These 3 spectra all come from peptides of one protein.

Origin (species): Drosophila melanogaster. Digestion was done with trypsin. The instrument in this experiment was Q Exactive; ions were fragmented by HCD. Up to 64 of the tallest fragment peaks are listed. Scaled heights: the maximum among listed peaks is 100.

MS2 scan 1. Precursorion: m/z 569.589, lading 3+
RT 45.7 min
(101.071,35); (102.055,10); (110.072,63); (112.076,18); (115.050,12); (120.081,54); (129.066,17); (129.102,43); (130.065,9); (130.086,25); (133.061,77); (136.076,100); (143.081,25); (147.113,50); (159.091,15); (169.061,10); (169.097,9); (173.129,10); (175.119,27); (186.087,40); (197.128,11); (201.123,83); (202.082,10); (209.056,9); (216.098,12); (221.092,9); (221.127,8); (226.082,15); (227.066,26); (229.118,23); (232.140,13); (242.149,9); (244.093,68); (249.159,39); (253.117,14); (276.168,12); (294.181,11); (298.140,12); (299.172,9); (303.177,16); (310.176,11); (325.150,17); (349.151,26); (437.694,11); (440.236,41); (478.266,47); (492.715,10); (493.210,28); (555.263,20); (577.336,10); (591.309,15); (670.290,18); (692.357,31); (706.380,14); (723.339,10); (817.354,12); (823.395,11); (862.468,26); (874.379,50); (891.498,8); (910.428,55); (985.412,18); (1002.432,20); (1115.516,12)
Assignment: DQYGQIQGFDDHAGR (near certain, 99%)
What each peak is: 101.071: immonium Q, 110.072: immonium H, 120.081: immonium F, 129.066: int(AG), 136.076: immonium Y, 175.119: y1, 186.087: int(GQ), 216.098: a2, 221.092: int(YG), 226.082: b2-H2O, 227.066: b2-NH3, 232.140: y2, 242.149: int(QI), 244.093: b2, 299.172: int(GQI), 303.177: y3, 349.151: int(QYG), 437.694: y8++, 440.236: y4, 492.715: y9-H2O++, 493.210: y9-NH3++, 555.263: y5, 670.290: y6, 817.354: y7, 874.379: y8, 985.412: y9-NH3, 1002.432: y9, 1115.516: y10

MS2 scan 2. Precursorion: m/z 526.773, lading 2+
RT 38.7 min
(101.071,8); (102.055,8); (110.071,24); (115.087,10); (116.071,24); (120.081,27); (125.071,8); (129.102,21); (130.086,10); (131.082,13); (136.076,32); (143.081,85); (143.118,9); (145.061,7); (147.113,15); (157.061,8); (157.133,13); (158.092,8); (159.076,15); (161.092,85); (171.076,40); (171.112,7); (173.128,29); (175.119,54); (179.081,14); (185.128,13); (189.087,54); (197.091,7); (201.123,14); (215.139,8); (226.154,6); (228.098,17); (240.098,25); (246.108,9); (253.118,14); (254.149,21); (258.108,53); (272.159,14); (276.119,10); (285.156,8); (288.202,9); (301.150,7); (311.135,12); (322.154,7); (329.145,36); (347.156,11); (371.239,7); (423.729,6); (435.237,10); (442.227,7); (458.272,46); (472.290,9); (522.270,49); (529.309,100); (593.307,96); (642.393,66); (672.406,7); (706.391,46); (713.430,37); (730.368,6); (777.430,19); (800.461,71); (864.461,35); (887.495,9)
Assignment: TSSALASLM[+15.9949]R (near certain, 99%)
What each peak is: 131.082: int(SA-CO), 157.133: int(AL-CO), 158.092: y1-NH3, 159.076: int(SA), 161.092: a2, 171.076: b2-H2O, 173.128: int(SL-CO), 175.119: y1, 185.128: int(AL), 189.087: b2, 201.123: int(SL), 228.098: int(SSA-H2O), 246.108: int(SSA), 254.149: int(SAL-H2O), 258.108: b3-H2O, 272.159: int(SAL), 276.119: b3, 322.154: y2, 329.145: b4-H2O, 347.156: b4, 371.239: y3-CH4SO, 423.729: y8-H2O++, 435.237: y3, 442.227: b5-H2O, 458.272: y4-CH4SO, 522.270: y4, 529.309: y5-CH4SO, 593.307: y5, 642.393: y6-CH4SO, 706.391: y6, 713.430: y7-CH4SO, 777.430: y7, 800.461: y8-CH4SO, 864.461: y8, 887.495: y9-CH4SO

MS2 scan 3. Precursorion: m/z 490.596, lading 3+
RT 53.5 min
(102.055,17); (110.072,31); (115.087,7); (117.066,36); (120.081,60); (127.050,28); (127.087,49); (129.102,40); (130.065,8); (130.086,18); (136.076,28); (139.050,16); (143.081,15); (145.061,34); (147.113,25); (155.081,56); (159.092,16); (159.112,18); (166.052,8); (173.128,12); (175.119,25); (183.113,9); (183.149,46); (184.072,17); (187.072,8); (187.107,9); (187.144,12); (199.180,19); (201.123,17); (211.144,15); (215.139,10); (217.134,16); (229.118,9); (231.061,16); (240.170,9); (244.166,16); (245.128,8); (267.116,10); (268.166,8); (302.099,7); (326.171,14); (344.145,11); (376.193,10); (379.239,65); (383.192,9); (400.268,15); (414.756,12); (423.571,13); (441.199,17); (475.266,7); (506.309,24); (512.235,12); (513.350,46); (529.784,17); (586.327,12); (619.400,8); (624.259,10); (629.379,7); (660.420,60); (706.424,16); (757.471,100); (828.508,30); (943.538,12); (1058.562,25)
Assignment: GSGPIDDAPFLRPK (near certain, 99%)
What each peak is: 117.066: a2, 120.081: immonium F, 127.050: b2-H2O, 127.087: int(GP-CO), 129.102: y1-H2O, 130.086: y1-NH3, 145.061: b2, 147.113: y1, 155.081: int(GP), 183.149: int(PI-CO), 184.072: b3-H2O, 187.072: int(DA), 201.123: int(ID-CO), 211.144: int(PI), 217.134: int(PF-CO), 229.118: int(ID), 231.061: int(DD), 244.166: y2, 245.128: int(PF), 268.166: int(GPI), 302.099: int(DDA), 326.171: int(PID), 344.145: int(IDD), 379.239: y6++, 383.192: int(GPID), 400.268: y3, 414.756: y7++, 423.571: y11+++, 441.199: int(PIDD), 512.235: int(PIDDA), 513.350: y4, 529.784: y9++, 586.327: y10++, 624.259: b7-H2O, 660.420: y5, 757.471: y6, 828.508: y7, 943.538: y8, 1058.562: y9

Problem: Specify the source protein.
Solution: FI23980p1 (Gpkow, Q9VES0).

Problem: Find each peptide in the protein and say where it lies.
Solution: TSSALASLMR (64-73), GSGPIDDAPFLRPK (183-196), DQYGQIQGFDDHAGR (238-252).

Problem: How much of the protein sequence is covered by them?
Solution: Coverage 7% (39/543 residues).